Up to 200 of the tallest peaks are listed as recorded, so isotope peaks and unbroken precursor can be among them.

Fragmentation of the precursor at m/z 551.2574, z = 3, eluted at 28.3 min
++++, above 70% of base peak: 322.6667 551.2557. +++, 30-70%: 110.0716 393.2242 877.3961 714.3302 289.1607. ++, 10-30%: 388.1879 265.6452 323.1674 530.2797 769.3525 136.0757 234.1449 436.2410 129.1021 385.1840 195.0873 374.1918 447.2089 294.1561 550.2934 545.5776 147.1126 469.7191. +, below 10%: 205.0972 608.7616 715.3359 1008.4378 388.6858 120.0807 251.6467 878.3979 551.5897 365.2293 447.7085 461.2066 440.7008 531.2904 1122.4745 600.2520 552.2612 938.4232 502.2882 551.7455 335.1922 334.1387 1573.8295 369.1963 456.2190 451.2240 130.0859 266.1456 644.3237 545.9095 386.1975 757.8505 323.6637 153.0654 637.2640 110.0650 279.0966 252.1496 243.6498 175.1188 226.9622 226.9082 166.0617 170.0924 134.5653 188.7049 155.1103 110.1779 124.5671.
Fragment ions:
110.0716	Imm-H
129.1021	y1-H2O
130.0859	y1-NH3
136.0757	Imm-Y
147.1126	y1
195.0873	b2
234.1449	y2
265.6452	b5++
266.1456	b5++ 13C
279.0966	int YN(+0.98)
294.1561	b3
322.6667	b6++
323.1674	b6++ 13C
335.1922	y3
365.2293	a4
388.1879	b7++
388.6858	b7++ 13C
393.2242	b4
436.2410	y4
461.2066	b8-NH3++
469.7191	b8++
502.2882	a5
530.2797	b5
545.5776	precursor-NH3+++
545.9095	precursor-NH3+++ 13C
551.2557	precursor+++
551.5897	precursor+++ 13C
600.2520	b10-NH3++
608.7616	b10++
644.3237	b6
714.3302	y6
715.3359	y6 13C
757.8505	y13++
877.3961	y7
878.3979	y7 13C
938.4232	b8
1008.4378	y8
1122.4745	y9
Call: HGVVHNMYYN(+0.98)TTSK
Confidence: firm, 99%
Next best: nothing close
Error: +2.6 ppm; Share of listed intensity explained: 77%; From protein: Ectonucleotide pyrophosphatase/phosphodiesterase family member 7 (ENPP7, Q6UWV6); Protein positions: 91-104; Neutral mass: 1650.750 Da; Order not shown by the fragments: Y9-N10

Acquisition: Taxonomy: Homo sapiens. The peptide ions were fragmented by HCD.